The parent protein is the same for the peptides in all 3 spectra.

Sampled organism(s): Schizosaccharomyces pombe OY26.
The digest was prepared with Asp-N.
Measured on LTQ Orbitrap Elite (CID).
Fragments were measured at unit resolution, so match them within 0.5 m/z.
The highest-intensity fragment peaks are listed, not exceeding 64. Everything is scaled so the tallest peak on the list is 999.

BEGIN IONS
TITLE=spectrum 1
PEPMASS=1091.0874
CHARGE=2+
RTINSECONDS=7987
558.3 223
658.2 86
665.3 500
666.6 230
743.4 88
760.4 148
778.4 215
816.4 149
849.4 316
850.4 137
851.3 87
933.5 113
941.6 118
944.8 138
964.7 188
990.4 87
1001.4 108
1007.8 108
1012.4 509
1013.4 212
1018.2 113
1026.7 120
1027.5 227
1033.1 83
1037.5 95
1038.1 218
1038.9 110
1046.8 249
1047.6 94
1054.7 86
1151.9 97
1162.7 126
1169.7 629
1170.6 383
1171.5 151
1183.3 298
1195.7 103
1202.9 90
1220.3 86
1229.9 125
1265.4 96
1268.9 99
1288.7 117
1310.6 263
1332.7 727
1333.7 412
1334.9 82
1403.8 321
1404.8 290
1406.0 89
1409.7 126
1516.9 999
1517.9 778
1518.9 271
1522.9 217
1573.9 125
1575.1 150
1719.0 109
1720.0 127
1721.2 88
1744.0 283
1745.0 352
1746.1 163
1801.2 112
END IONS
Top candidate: DISFPVIVRAAYALGGLGSGFA (very strong)
Ion assignments: y8 665.3 | y9 778.4 | y10 849.4 | y11 1012.4 | y14 1310.6 | y15 1409.7 | y16 1522.9 | y18 1719.0 | y19^2 933.5 | b9 1027.5 | b11 1169.7 | b12 1332.7 | b13 1403.8 | b14 1516.9 | b15 1573.9 | b17 1744.0 | y9-H2O 760.4 | y10 M+1 850.4 | y11 M+1 1013.4 | b11 M+1 1170.6 | b12 M+1 1333.7 | b13 M+1 1404.8 | b14 M+1 1517.9 | b15 M+1 1575.1 | y18 M+1 1720.0 | b17 M+1 1745.0

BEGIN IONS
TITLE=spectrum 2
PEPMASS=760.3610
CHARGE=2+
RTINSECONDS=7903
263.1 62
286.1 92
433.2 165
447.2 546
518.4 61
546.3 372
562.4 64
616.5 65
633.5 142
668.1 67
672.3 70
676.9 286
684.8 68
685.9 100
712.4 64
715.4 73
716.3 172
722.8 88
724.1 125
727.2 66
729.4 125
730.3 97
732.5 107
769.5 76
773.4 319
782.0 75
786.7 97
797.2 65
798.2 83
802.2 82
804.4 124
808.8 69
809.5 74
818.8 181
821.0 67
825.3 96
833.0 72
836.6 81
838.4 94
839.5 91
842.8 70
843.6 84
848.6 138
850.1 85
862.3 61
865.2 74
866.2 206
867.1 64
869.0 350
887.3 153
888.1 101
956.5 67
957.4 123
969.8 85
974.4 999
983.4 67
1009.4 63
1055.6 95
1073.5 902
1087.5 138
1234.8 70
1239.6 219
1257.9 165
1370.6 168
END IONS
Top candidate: DGLFISNGPGDPSLM (very strong)
Ion assignments: y2 263.1 | y4 447.2 | y5 562.4 | y7 716.3 | y8 773.4 | y9 887.3 | y10 974.4 | y11 1087.5 | b3 286.1 | b4 433.2 | b5 546.3 | b8 804.4 | b11 1073.5 | b14 1370.6 | y10-H2O 956.5 | y10-NH3 957.4 | b7-H2O 729.4 | b13-H2O 1239.6 | a5 518.4 | y9 M+1 888.1

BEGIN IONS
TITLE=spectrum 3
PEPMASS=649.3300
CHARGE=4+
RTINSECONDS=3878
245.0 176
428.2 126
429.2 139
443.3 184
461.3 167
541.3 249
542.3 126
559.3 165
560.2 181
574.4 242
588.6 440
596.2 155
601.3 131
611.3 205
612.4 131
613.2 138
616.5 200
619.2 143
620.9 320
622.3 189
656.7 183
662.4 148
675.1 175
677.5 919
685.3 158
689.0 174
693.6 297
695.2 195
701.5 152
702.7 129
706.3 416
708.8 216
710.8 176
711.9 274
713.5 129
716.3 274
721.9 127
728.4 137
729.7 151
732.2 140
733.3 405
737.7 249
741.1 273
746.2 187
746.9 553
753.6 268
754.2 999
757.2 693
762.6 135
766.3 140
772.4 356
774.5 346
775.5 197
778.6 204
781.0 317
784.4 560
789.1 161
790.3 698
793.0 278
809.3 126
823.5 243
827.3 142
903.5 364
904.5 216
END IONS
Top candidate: DEINEKC(cam)AKSASASSIEEAIKVSK (very strong)
Ion assignments: y4 461.3 | y5 574.4 | y7 774.5 | y8 903.5 | y13^2 675.1 | y15^2 754.2 | y22^3 784.4 | b2 245.0 | b5 601.3 | b10^2 588.6 | b15^2 790.3 | b15-H2O^2 781.0 | y7 M+1 775.5 | y8 M+1 904.5

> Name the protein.
Multifunctional protein ura1 (ura1, Q09794).